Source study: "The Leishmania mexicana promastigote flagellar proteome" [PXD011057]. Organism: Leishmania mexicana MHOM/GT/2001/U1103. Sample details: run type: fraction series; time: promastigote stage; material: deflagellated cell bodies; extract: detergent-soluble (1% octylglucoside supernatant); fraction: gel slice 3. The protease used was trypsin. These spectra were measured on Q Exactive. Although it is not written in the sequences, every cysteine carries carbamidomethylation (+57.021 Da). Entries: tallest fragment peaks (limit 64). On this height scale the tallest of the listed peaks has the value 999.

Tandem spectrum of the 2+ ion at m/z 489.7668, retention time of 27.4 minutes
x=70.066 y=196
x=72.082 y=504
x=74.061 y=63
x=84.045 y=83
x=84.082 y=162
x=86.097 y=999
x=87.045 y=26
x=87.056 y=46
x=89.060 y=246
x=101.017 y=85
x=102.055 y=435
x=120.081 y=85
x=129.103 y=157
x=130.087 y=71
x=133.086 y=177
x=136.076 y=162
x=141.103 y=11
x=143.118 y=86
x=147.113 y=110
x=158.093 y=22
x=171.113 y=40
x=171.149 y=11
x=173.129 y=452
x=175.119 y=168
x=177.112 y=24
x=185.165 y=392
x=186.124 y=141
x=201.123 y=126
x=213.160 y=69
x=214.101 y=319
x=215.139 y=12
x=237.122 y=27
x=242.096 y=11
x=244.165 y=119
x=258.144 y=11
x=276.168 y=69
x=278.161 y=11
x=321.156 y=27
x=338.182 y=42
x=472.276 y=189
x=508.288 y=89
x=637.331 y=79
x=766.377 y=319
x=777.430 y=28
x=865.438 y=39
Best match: LVEEGIYR
Estimated confidence: 99%
PTMs: none
Theoretical neutral mass: 977.5182 Da
Precursor error: +0.9 ppm
Bond coverage: 6 of 7
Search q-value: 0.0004
Source protein: C2 domain-containing protein (LMXM_14_1440, E9APZ2)
Species: Leishmania mexicana
Observed mass: 977.519 Da
Order not shown by the fragments: G5-I6
Assignments: 72.08 = V immonium, 84.05 = E-H2O immonium, 86.10 = L/I immonium, 102.06 = E immonium, 136.08 = Y immonium, 143.12 = int(GI-CO), 158.09 = y_1-NH3, 171.11 = int(GI), 175.12 = y_1, 185.17 = a_2, 213.16 = b_2, 321.16 = y_2-NH3, 338.18 = y_2, 508.29 = y_4, 637.33 = y_5, 766.38 = y_6, 865.44 = y_7